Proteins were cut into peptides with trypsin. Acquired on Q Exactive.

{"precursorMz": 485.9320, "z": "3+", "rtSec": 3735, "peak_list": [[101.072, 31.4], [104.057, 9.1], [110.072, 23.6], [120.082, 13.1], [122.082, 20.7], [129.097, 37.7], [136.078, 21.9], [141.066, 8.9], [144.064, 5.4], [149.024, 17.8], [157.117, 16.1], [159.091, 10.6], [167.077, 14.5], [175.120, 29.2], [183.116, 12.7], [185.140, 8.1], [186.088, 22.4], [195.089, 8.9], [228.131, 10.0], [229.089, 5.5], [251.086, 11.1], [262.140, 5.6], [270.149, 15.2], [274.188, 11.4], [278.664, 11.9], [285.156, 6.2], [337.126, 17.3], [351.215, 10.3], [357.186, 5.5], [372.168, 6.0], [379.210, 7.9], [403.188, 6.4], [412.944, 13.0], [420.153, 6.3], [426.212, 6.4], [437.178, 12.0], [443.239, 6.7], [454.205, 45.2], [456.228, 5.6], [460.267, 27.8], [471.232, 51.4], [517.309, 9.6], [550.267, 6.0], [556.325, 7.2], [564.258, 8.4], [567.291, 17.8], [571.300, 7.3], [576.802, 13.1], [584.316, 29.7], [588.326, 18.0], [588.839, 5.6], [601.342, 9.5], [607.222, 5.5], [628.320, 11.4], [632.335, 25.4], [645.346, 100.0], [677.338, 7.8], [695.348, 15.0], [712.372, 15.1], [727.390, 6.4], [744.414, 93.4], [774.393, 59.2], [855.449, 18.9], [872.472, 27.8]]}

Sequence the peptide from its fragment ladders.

The neutral mass calculated from the precursor m/z 485.9320 and charge 3+ is 1454.774 Da.

y series from the C-terminal end, starting value H2O + H+ (19.018):
y1 175.120: +156.102 = R
y2 274.188: +99.068 = V
y3 460.267: +186.079 = W
y4 588.326: +128.059 = Q
y5 645.346: +57.020 = G
y6 744.414: +99.068 = V
y7 872.472: +128.058 = Q
From the last y ion up to MH+: 583.31 = a stretch of undetermined residues

Reading the b ions from the N-terminus, with a proton (1.007) as the start:
b? 357.186: +356.179 = a stretch of undetermined residues
b? 471.232: +114.046 = N
b? 584.316: +113.084 = L/I
b? 712.372: +128.056 = Q

What the steps support is {356.179}NLQVGQWVR; they leave the rest open. L stands for leucine or isoleucine, which have the same mass.

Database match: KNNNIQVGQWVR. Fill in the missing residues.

The gap of 356.179 is KNN, calculated 356.181.
Whole peptide: calculated 1454.774 Da, measured 1454.774.

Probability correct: 99%
Marked peaks: 175.120 = y1+, 274.188 = y2+, 460.267 = y3+, 588.326 = y4+, 645.346 = y5+, 744.414 = y6+, 872.472 = y7+, 357.186 = b3+, 471.232 = b4+, 584.316 = b5+, 712.372 = b6+, 443.239 = y3-NH3+, 571.300 = y4-NH3+, 628.320 = y5-NH3+, 727.390 = y6-NH3+, 855.449 = y7-NH3+, 454.205 = b4-NH3+, 567.291 = b5-NH3+, 695.348 = b6-NH3+, 632.335 = b11-H2O++, 556.325 = a5+, 186.088 = internal-GQ, 285.156 = internal-QVG, 372.168 = internal-GQW, 101.072 = imm(Q), 159.091 = imm(W)